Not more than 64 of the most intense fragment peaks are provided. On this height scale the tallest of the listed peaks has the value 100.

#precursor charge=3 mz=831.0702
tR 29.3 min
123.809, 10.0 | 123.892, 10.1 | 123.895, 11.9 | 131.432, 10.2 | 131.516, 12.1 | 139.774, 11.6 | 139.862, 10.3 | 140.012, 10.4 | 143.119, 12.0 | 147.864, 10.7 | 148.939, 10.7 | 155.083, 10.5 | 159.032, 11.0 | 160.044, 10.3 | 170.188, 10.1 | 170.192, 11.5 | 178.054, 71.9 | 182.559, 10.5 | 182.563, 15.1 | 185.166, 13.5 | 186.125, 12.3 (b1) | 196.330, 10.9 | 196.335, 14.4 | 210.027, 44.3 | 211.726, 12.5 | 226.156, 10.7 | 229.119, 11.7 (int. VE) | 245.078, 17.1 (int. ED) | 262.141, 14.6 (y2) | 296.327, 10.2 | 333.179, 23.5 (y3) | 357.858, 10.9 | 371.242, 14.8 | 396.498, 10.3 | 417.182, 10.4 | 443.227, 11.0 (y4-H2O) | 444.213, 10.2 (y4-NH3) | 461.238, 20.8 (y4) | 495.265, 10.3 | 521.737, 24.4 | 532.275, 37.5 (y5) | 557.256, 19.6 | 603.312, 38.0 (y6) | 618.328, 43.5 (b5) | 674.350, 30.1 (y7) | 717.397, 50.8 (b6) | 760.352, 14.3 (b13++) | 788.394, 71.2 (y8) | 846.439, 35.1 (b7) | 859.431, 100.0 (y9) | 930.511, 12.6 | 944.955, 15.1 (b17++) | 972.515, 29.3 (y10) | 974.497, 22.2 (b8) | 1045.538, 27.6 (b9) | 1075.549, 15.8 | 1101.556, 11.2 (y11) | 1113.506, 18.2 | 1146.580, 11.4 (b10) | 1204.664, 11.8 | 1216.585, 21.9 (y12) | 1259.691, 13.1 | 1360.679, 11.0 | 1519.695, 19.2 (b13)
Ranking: {"[+57.0215]-KFDGIVEQATEDELANAAAQADK": "70%", "K[+57.0215]FDGIVEQATEDELANAAAQADK": "20%"}
The peaks do not settle the modification site.

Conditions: Sample origin: Candidatus Kuenenia stuttgartensis. The enzyme used for digestion was trypsin. Fragmentation was carried out by HCD, with Orbitrap Fusion as the instrument.